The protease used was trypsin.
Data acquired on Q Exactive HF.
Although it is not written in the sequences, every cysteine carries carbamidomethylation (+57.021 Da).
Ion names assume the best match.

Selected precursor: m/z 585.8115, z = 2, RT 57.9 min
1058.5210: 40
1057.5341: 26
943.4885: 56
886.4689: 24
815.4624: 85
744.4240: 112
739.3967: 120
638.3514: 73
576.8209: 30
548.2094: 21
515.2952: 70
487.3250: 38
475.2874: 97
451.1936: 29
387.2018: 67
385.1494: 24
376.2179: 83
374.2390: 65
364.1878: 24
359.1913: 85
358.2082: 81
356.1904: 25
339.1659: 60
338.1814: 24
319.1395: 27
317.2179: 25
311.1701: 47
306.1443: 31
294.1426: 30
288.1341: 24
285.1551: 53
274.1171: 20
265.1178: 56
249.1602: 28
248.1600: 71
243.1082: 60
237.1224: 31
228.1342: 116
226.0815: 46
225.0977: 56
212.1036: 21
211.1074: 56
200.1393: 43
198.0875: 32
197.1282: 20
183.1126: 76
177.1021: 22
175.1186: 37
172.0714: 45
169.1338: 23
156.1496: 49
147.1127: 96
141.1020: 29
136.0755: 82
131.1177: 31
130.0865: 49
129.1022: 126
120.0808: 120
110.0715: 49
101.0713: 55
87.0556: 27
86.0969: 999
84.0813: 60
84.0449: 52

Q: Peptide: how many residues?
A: 10 amino acid residues.

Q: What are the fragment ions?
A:
147.1127 y1 +K
248.1600 y2 +T
376.2179 y3 +Q
475.2874 y4 +V
638.3514 y5 +Y
739.3967 y6 +T
886.4689 y7 +F
943.4885 y8 +G
1057.5341 y9 +N
228.1342 b2 +IN
285.1551 b3 +G
129.1022 y1-H2O
130.0865 y1-NH3
358.2082 y3-H2O
359.1913 y3-NH3
311.1701 y5-NH3++
211.1074 b2-NH3
200.1393 a2
172.0714 internal NG
237.1224 internal TY-CO
265.1178 internal TY
288.1341 internal GFT-H2O
306.1443 internal GFT
319.1395 internal NGF
364.1878 internal TYV
84.0449 imm. Q-NH3
84.0813 imm. K-NH3
86.0969 imm. L/I
87.0556 imm. N
101.0713 imm. Q
120.0808 imm. F
136.0755 imm. Y

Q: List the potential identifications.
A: INGFTYVQTK
Posterior probability: 99%

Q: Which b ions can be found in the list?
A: b2 and b3.

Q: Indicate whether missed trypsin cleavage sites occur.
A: No.

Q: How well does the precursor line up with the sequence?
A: The m/z should be 585.8113 in theory, so the error is +0.3 ppm.

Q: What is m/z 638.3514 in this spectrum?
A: Peak at m/z 638.3514, assigned y5: the last 5 residues (YVQTK), charge 1+.